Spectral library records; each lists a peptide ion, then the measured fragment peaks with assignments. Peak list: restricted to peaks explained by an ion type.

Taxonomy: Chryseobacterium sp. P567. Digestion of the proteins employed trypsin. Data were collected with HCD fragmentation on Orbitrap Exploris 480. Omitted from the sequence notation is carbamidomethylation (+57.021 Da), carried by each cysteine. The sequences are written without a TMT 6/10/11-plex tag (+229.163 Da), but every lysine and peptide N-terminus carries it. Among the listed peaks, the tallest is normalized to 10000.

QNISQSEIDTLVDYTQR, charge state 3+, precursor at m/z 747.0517
- 136.076 / 10000 "imm. Y"
- 175.119 / 4153 "y(1)"
- 230.170 / 8779 "intact tag"
- 472.271 / 3850 "b(2)"
- 557.361 / 1427 "a(3)"
- 567.289 / 6345 "y(4)"
- 585.356 / 6250 "b(3)"
- 654.378 / 1781 "b(4)-H2O"
- 672.388 / 4625 "b(4)"
- 682.315 / 5787 "y(5)"
- 781.382 / 8965 "y(6)"
- 800.446 / 4344 "b(5)"
- 869.469 / 1719 "b(6)-H2O"
- 887.480 / 2327 "b(6)"
- 894.466 / 2922 "y(7)"
- 988.526 / 1360 "a(7)"
- 995.514 / 3299 "y(8)"
- 1016.520 / 7996 "b(7)"
- 1110.542 / 4781 "y(9)"
- 1223.625 / 1919 "y(10)"
Posterior probability: 0.99

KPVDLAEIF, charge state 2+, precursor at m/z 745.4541
- 120.081 / 362 "imm. F"
- 166.086 / 550 "y(1)"
- 197.128 / 113 "int. PV"
- 201.087 / 179 "int. AE"
- 215.102 / 123 "int. VD"
- 215.139 / 416 "int. EI-CO"
- 230.170 / 698 "intact tag"
- 243.134 / 167 "int. EI"
- 279.170 / 433 "y(2)"
- 312.155 / 222 "int. PVD"
- 314.171 / 110 "int. LAE"
- 425.239 / 116 "int. PVDL"
- 449.792 / 5801 "b(4) 2+"
- 496.278 / 116 "int. PVDLA"
- 506.334 / 2405 "b(5) 2+"
- 541.852 / 4792 "b(6) 2+"
- 559.433 / 271 "a(1)"
- 587.428 / 1543 "b(1)"
- 606.373 / 10000 "b(7) 2+"
- 625.319 / 206 "int. PVDLAE"
- 662.916 / 972 "b(8) 2+"
- 736.450 / 136 "precursor-H2O 2+"
- 783.549 / 120 "b(3)"
- 898.575 / 908 "b(4)"
- 1011.660 / 459 "b(5)"
- 1082.696 / 647 "b(6)"
- 1183.745 / 312 "a(7)"
- 1211.739 / 1382 "b(7)"
Posterior probability: 0.99